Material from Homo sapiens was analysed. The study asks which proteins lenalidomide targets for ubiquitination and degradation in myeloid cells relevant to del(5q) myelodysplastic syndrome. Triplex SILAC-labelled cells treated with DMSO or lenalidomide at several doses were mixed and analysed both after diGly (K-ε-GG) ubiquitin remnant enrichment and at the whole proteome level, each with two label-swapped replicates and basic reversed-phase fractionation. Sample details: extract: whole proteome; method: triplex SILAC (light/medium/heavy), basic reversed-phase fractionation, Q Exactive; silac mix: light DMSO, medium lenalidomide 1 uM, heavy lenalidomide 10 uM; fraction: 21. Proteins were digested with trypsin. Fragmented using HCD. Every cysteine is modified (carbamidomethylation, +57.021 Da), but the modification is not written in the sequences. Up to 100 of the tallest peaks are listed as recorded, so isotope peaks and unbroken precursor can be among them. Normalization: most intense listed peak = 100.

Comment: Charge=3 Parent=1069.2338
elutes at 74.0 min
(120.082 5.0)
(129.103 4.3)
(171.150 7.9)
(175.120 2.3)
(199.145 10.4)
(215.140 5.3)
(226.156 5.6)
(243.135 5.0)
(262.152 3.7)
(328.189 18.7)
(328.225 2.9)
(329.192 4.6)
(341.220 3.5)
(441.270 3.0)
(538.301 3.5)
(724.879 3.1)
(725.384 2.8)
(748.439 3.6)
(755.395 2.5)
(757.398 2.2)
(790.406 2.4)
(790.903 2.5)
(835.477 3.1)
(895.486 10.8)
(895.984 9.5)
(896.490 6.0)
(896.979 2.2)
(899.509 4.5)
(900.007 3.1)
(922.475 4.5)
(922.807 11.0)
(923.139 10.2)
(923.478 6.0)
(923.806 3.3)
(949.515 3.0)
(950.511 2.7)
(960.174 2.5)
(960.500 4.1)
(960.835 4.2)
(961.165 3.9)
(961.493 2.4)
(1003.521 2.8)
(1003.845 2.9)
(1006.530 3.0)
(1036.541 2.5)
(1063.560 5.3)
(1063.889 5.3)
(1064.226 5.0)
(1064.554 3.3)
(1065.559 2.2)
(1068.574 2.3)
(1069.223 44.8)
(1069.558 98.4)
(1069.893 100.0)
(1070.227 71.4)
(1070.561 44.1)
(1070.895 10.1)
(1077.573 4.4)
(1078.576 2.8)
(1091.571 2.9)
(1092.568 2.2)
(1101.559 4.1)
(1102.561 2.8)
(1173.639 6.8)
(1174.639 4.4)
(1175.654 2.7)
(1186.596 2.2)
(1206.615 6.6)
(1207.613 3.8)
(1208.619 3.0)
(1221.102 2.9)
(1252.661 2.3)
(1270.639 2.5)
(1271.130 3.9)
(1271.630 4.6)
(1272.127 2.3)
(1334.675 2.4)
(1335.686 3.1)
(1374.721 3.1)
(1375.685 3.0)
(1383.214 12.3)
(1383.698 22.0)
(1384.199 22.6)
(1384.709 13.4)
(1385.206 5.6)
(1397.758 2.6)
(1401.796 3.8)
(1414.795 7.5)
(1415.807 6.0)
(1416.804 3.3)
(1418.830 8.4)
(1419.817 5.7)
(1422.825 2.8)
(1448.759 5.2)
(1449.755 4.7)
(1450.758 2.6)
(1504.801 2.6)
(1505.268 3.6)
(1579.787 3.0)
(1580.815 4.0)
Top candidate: VVELPKTEEGLGFNIMGGKEQNSPIYISR
Conf.: 99%
Other possibilities: none in contention
Chemical formula: C142H229N37O45S | Share of listed intensity explained: 62% | Backbone bonds with an ion: 16 of 28 | Observed mass: 3204.680 Da
Peaks accounted for: 175.120 [y1]; 262.152 [y2]; 538.301 [y4]; 748.439 [y6]; 835.477 [y7]; 949.515 [y8]; 1077.573 [y9]; 1206.615 [y10]; 1448.759 [y13]; 724.879 [y13 2+]; 1579.787 [y14]; 790.406 [y14 2+]; 1270.639 [y23 2+]; 1383.214 [y25 2+]; 960.174 [y26 3+]; 199.145 [b2]; 328.189 [b3]; 441.270 [b4]; 1252.661 [b12]; 757.398 [b14 2+]; 1334.675 [b25 2+]; 1374.721 [y12-NH3]; 1221.102 [b23-NH3 2+]; 171.150 [a2]; 1063.560 [prec-NH3 3+]; 1069.223 [prec 3+]; 215.140 [internal EL-CO]; 226.156 [internal PK]; 243.135 [internal EL]; 120.082 [imm F]; 329.192 [b3 iso1]; 725.384 [y13 2+ iso1]; 790.903 [y14 2+ iso1]; 950.511 [y8 iso1]; 1063.889 [prec-NH3 3+ iso1]; 1064.226 [prec-NH3 3+ iso2]; 1064.554 [prec-NH3 3+ iso3]; 1069.558 [prec 3+ iso1]; 1069.893 [prec 3+ iso2]; 1070.227 [prec 3+ iso3]; 1078.576 [y9 iso1]; 1207.613 [y10 iso1]; 1208.619 [y10 iso2]; 1271.130 [y23 2+ iso1]; 1271.630 [y23 2+ iso2]; 1272.127 [y23 2+ iso3]; 1449.755 [y13 iso1]; 1450.758 [y13 iso2]